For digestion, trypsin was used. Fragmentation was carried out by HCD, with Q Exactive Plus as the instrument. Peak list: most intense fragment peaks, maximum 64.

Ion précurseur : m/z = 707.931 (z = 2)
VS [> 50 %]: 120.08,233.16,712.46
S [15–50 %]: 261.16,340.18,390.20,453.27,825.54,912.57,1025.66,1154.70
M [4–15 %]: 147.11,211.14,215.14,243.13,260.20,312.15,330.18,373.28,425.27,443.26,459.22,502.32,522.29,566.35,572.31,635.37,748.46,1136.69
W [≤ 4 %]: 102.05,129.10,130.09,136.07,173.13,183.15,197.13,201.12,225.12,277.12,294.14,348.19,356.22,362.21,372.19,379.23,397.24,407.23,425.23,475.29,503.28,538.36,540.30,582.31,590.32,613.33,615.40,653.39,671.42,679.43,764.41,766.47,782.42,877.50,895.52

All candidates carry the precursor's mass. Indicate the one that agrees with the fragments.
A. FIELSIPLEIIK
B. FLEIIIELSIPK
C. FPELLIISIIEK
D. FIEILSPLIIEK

Chosen: A (FIELSIPLEIIK). The number of matched b and y ions is 13 for A, 7 for B, 2 for C and 10 for D.

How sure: very high, 99%
Annotated peaks: {"147.11": "y1", "260.20": "y2", "373.28": "y3", "502.32": "y4", "615.40": "y5", "712.46": "y6", "825.54": "y7", "912.57": "y8", "1025.66": "y9", "1154.70": "y10", "261.16": "b2", "390.20": "b3", "590.32": "b5", "129.10": "y1-18", "130.09": "y1-17", "1136.69": "y10-18", "372.19": "b3-18", "572.31": "b5-18", "895.52": "b8-18", "233.16": "a2", "362.21": "a3", "173.13": "int(LS-28)", "183.15": "int(IP-28)", "201.12": "int(LS)", "211.14": "int(IP)", "215.14": "int(IE-28)", "225.12": "int(IE-18)", "243.13": "int(IE)", "340.18": "int(PLE)", "356.22": "int(IEL)", "453.27": "int(IPLE)", "566.35": "int(PLEII)", "102.05": "Imm-E", "120.08": "Imm-F"}